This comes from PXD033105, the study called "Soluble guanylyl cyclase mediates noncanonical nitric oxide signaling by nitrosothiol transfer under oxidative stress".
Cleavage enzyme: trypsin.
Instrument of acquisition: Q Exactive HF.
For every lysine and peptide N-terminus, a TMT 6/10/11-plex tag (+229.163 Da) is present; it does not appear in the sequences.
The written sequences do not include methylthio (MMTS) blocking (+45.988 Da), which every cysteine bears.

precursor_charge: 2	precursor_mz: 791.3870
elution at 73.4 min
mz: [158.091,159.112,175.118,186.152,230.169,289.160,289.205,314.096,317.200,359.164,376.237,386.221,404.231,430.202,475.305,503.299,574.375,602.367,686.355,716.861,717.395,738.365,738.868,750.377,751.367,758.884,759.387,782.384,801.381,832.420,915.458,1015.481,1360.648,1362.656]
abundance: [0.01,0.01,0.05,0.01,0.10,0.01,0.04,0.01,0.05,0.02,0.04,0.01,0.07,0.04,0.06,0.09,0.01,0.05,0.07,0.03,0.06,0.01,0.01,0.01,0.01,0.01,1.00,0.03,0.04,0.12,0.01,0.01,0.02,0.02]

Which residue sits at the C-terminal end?
Arginine, written R.

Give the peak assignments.
y1-17 (158.091); y1 (175.118); tag ion (230.169); y2 (289.160); a1 (289.205); b1 (317.200); y3-17 (359.164); a2 (376.237); b2-18 (386.221); b2 (404.231); a3 (475.305); b3 (503.299); a4 (574.375); b4 (602.367); y6-64 (686.355); b5 (717.395); precursor-64^2 (759.387); precursor-18^2 (782.384); y7-64 (801.381); b6 (832.420); b7-64 (915.458)

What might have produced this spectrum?
SSVVDDM(+15.99)VQSNR (confidence 99%)